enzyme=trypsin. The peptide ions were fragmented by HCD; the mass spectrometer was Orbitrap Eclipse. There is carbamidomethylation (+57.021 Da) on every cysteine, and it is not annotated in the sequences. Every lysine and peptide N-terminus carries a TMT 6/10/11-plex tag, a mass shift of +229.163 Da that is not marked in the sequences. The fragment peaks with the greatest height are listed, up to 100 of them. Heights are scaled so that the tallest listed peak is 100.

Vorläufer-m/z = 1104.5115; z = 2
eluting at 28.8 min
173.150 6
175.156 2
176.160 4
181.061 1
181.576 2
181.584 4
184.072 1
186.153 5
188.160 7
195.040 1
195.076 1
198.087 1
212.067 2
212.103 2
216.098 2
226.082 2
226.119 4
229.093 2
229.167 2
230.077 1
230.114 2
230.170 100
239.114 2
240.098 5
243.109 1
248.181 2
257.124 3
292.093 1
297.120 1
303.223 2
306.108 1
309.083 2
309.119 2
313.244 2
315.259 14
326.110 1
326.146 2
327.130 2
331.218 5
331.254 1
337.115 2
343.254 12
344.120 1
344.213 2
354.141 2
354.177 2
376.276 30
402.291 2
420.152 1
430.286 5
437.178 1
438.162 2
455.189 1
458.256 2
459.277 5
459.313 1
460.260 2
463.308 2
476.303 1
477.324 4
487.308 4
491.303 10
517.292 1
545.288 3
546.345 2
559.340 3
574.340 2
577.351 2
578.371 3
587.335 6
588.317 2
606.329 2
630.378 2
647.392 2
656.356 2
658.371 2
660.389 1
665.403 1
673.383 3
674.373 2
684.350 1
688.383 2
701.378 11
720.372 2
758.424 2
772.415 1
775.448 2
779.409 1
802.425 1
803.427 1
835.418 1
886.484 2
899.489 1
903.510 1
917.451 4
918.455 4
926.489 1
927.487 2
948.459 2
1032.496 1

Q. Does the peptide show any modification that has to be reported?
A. No reportable modification.

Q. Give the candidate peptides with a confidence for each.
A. ISGSNNDNNDNNNDDK [almost certain]

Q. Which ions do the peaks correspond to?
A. 230.170 tag ion, 315.259 a1, 343.254 b1, 344.120 internal NND, 376.276 y1, 402.291 a2, 430.286 b2, 459.313 a3, 487.308 b3, 491.303 y2, 546.345 a4, 574.340 b4, 588.317 y3-H2O, 606.329 y3, 660.389 a5, 688.383 b5, 720.372 y4, 802.425 b6, 917.451 b7, 918.455 b7 iso1, 948.459 y6

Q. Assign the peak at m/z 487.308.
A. mz=487.308; ion=b3; description=the first 3 residues (ISG), charge 1+

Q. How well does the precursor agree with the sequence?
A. Calculated m/z 1104.5119 implies an error of -0.4 ppm.

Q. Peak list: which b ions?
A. b1, b2, b3, b4, b5, b6 and b7.